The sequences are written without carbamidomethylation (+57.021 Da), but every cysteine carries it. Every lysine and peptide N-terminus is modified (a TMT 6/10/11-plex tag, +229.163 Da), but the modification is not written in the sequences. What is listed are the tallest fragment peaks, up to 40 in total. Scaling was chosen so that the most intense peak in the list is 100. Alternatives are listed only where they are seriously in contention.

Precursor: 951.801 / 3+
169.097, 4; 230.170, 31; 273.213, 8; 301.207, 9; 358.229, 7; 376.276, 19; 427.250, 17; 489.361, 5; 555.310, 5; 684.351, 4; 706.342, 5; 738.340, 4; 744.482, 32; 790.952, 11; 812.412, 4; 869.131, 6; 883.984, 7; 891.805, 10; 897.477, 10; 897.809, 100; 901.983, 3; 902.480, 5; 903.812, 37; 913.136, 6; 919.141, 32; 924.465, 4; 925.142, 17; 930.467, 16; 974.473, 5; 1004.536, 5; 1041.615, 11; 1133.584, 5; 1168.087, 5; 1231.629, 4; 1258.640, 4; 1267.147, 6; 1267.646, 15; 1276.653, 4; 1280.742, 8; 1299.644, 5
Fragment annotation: {"376.276": "y1 +K", "489.361": "y2 +L", "744.482": "y5 +PGT", "1041.615": "y8 +PAE", "1280.742": "y11 +PAA", "790.952": "y14(2+) +GSR", "301.207": "b1 +A", "358.229": "b2 +G", "427.250": "b3-H3PO4", "555.310": "b4-H3PO4", "684.351": "b5-H3PO4", "812.412": "b7-H3PO4", "738.340": "b13-H3PO4(2+)", "273.213": "a1", "919.141": "precursor-H3PO4(3+)", "930.467": "precursor-CH4SO(3+)", "230.170": "tag ion"}
Interpretation: AGS(ph)QEGASM(ox)EGSRPAAPAEPGTLK, 99%
Modified residues: phosphorylation on S3 and oxidation on M9; Calculated monoisotopic mass: 2852.3781 Da; Share of listed intensity explained: 45%; Bonds covered: 8 of 23; Source protein: HID1 domain containing (Hid1, D4A0C3)

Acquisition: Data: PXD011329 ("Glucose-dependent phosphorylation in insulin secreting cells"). Species of origin: Rattus norvegicus. Experimental condition: strain: INS-1E; material: cell lysate; medium: Krebs-Ringer bicarbonate HEPES buffer; extract: TiO2 phosphopeptide-enriched; multiplexed conditions: high glucose 16.7 mM and low glucose 2.5 mM at 5, 30 and 60 min. The digest was prepared with trypsin. Instrument for these spectra: LTQ Orbitrap Elite.